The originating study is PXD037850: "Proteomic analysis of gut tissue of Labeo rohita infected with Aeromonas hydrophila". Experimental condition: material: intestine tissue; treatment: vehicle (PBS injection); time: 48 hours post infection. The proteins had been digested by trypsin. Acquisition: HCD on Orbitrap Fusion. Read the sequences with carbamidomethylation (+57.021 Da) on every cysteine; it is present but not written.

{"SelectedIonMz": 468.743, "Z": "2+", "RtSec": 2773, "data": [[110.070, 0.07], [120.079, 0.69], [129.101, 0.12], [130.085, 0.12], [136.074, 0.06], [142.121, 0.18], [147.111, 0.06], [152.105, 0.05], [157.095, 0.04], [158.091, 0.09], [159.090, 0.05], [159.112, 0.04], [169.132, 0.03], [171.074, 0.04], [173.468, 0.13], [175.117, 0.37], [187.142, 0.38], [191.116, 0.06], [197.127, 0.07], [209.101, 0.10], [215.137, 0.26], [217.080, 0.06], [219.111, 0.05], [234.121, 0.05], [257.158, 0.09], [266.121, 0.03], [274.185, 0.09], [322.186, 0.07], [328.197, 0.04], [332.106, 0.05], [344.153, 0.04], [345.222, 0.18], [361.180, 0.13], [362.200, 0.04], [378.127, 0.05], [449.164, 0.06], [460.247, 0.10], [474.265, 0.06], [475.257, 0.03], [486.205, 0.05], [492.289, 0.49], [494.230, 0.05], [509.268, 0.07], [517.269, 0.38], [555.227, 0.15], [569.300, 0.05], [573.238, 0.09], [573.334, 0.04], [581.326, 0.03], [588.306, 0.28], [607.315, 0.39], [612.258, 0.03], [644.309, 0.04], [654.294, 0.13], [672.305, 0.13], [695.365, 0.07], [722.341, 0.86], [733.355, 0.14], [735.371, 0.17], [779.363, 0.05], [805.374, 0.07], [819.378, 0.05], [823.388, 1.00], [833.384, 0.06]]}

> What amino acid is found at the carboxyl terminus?
Arginine [R].

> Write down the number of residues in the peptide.
8 residues in total.

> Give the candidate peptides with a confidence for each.
ITDDFAVR - confident, 99%

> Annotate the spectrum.
ion	m/z
Imm-F	120.079
y1-NH3	158.091
y1	175.117
a2	187.142
int FA-CO	191.116
b2-H2O	197.127
b2	215.137
int TD	217.080
int FA	219.111
y2-NH3	257.158
y2	274.185
y3-NH3	328.197
int TDD	332.106
y3	345.222
int DDF	378.127
int DDFA	449.164
y4	492.289
y5	607.315
y6	722.341
y7-H2O	805.374
y7	823.388

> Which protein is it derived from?
2-oxoglutarate dehydrogenase complex component E1 (ROHU_024690, A0A498MHP7), residues 789 to 796 (other genes whose proteins hold it: 1).

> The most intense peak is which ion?
The ion y7 accounts for m/z 823.388: the last 7 residues (TDDFAVR), charge 1+.

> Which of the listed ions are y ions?
y1, y2, y3, y4, y5, y6 and y7.